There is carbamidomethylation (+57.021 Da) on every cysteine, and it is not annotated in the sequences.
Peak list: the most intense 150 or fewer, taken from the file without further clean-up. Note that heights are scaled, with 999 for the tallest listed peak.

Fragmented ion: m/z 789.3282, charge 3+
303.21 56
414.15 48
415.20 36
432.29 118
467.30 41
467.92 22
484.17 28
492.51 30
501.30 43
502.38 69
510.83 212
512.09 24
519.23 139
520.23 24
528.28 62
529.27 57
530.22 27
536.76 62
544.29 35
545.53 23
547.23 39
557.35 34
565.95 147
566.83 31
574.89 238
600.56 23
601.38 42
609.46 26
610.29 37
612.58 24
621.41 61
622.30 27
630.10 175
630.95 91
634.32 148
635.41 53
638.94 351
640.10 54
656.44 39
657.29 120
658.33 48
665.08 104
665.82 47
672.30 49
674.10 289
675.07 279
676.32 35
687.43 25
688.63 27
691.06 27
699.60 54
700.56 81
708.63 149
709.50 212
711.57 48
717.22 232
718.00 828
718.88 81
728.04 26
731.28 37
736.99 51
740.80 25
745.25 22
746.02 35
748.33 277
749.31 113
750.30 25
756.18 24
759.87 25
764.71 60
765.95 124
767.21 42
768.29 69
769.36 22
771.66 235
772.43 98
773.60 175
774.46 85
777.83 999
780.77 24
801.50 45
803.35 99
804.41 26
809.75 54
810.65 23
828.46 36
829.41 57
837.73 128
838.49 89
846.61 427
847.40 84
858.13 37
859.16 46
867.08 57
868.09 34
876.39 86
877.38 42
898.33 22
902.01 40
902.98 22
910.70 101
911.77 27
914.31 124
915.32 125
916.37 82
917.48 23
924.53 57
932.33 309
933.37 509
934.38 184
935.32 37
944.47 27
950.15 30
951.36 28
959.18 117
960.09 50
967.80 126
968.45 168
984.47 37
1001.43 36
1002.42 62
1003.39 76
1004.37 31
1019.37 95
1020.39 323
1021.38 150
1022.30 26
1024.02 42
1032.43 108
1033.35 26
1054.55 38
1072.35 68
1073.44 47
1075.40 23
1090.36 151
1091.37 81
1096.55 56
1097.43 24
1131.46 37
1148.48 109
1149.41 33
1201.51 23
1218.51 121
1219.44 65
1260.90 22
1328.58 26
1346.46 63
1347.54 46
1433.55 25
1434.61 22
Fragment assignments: 303.21 -> y2 +QR, 432.29 -> y3 +E, 519.23 -> y4 +S, 634.32 -> y5 +D, 748.33 -> y6 +N, 876.39 -> y7 +Q, 933.37 -> y8 +G, 1020.39 -> y9 +S, 510.83 -> y9(2+), 1148.48 -> y10 +Q, 574.89 -> y10(2+), 638.94 -> y11(2+) +Q, 718.00 -> y13(2+) +SA, 846.61 -> y15(2+) +QE, 910.70 -> y16(2+) +Q, 1075.40 -> y19(2+) +SQD, 547.23 -> b5, 803.35 -> b7 +QQ, 932.33 -> b8 +E, 1019.37 -> b9 +S, 1090.36 -> b10 +A, 1218.51 -> b11 +Q, 1346.46 -> b12 +Q, 1433.55 -> b13 +S, 717.22 -> b13(2+), 657.29 -> b6-H2O, 914.31 -> b8-H2O, 674.10 -> b12(2+) or y12(2+), 967.80 -> y17(2+) or b18(2+), 1032.43 -> b19(2+) or y18(2+), 520.23 -> y4 iso1, 635.41 -> y5 iso1, 658.33 -> b6-H2O iso1, 749.31 -> y6 iso1, 804.41 -> b7 iso1, 877.38 -> y7 iso1, 934.38 -> y8 iso1, 1021.38 -> y9 iso1, 1091.37 -> b10 iso1, 1149.41 -> y10 iso1, 1219.44 -> b11 iso1
Leading candidate: ESSQDQQESAQQSGQNDSEQR - 99%
Modifications: none; Calculated monoisotopic mass: 2364.9650 Da; Precursor mass error: -1.0 ppm; Explained intensity: 48%; Cleavages seen: 16 of 20; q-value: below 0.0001; Taxon: Magallana gigas; Neutral mass: 2364.963 Da; Order not shown by the fragments: E1-S2, S3-D5, Q20-R21

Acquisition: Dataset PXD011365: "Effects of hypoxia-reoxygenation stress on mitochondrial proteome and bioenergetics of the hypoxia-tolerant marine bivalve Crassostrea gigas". The specimen is from Magallana gigas. The sample: material: gill mitochondria; extract: phosphoprotein-enriched mitochondrial proteins. Proteins were proteolysed with trypsin. Fragment m/z values are accurate only to about 0.5.